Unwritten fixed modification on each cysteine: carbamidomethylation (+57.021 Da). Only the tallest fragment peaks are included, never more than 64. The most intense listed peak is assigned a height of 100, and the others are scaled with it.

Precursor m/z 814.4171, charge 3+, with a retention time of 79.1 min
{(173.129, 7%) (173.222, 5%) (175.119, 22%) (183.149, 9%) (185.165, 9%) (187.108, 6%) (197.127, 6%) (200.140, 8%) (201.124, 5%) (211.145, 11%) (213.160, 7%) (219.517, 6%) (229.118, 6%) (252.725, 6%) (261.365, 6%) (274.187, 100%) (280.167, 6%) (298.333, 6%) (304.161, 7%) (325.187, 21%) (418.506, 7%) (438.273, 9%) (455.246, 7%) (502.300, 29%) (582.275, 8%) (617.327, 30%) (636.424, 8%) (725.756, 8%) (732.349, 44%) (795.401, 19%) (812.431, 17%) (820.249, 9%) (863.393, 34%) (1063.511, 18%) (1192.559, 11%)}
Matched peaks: 175.12: y_1 +R | 274.19: y_2 +V | 502.30: y_4 +ID | 617.33: y_5 +D | 732.35: y_6 +N(+0.98) | 863.39: y_7 +M | 1063.51: y_9 +SL | 1192.56: y_10 +E | 213.16: b_2 +VL | 812.43: b_8 | 795.40: b_8-NH3 | 185.17: a_2 | 173.13: internal LS-CO | 183.15: internal PL-CO | 201.12: internal LS | 211.15: internal PL | 229.12: internal DI | 325.19: internal PLN | 438.27: internal PLNI
Best candidate: VLSANQQAPLNIESLMN(+0.98)DIDVR
Certainty: very likely
Modified residues: deamidation on N17
Error: +1.1 ppm
Intensity explained: 79%
Bonds covered: 10 of 21
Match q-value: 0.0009
Precursor neutral mass: 2440.229 Da

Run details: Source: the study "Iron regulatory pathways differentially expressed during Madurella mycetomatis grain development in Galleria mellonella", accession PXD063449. The biological material was derived from Madurella mycetomatis. Enzyme: trypsin. Spectra were recorded on Q Exactive using HCD fragmentation.